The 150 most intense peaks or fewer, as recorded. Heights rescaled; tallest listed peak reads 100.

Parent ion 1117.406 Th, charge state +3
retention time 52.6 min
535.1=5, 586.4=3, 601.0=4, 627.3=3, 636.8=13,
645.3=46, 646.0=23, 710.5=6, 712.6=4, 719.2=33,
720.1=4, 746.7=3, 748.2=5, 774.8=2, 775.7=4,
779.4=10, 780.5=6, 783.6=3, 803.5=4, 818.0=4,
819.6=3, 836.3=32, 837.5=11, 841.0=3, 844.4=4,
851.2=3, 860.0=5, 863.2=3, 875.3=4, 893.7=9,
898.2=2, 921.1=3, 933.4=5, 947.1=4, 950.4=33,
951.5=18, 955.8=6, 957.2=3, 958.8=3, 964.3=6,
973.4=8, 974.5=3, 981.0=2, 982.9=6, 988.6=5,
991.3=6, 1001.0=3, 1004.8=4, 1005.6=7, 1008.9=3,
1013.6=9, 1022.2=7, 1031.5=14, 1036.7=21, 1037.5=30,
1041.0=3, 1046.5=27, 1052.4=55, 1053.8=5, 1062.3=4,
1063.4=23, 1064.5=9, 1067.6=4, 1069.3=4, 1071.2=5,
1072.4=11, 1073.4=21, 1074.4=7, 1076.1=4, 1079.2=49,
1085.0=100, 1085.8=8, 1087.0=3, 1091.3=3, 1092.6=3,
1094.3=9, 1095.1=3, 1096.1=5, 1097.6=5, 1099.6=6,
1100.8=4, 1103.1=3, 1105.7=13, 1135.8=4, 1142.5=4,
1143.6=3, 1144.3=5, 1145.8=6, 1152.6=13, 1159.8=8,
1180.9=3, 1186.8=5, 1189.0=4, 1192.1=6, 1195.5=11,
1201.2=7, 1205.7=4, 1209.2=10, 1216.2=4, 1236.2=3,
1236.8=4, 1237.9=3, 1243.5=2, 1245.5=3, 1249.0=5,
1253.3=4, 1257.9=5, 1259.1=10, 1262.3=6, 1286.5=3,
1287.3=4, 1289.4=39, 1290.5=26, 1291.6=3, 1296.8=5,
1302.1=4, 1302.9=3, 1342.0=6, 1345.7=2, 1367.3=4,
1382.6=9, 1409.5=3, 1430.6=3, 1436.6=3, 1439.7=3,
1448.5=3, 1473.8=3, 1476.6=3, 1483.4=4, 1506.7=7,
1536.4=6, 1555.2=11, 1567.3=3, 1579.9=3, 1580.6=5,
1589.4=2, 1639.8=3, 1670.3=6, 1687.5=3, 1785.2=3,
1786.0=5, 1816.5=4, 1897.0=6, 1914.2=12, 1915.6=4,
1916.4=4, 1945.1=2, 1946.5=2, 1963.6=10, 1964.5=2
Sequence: WTSDEEDKS(ph)S(ph)DDDDEFPELNGPFC(cam)AER (80%); WTS(ph)DEEDKS(ph)SDDDDEFPELNGPFC(cam)AER (5%); WTS(ph)DEEDKSS(ph)DDDDEFPELNGPFC(cam)AER (5%)
The doubt is over which residue is modified.
Fragment ions for the leading candidate:
mz,ion
1085.0,parent-H3PO4+++
645.3,y11++
1289.4,y11
950.4,y8
719.2,y12++
836.3,y7
1290.5,y11 13C
1063.4,y9
951.5,y8 13C
1031.5,b16++
1914.2,b15
1555.2,b12
837.5,y7 13C
1195.5,y20-H3PO4++
1209.2,b20-H3PO4++
1963.6,b16-H3PO4
779.4,y6
1013.6,y17++
893.7,b14++
1064.5,y9 13C
1670.3,b13
780.5,y6 13C
991.3,b8
535.1,y4
748.2,b6
1816.5,b15-H3PO4
863.2,b7
1687.5,b14-H3PO4
1436.6,y12
1964.5,b16-H3PO4 13C

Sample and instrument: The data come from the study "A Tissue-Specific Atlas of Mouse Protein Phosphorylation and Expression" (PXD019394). Organism: Mus musculus. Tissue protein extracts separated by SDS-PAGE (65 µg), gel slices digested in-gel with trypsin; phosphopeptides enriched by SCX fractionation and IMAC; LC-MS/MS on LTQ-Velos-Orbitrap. Conditions of this sample: run type: fraction series; material: testis; extract: phosphopeptides, SCX-IMAC enrichment; fraction: 8. The proteins were cleaved with trypsin. Ions fragmented via CID. Low-resolution MS/MS; allow 0.5 m/z on fragment masses.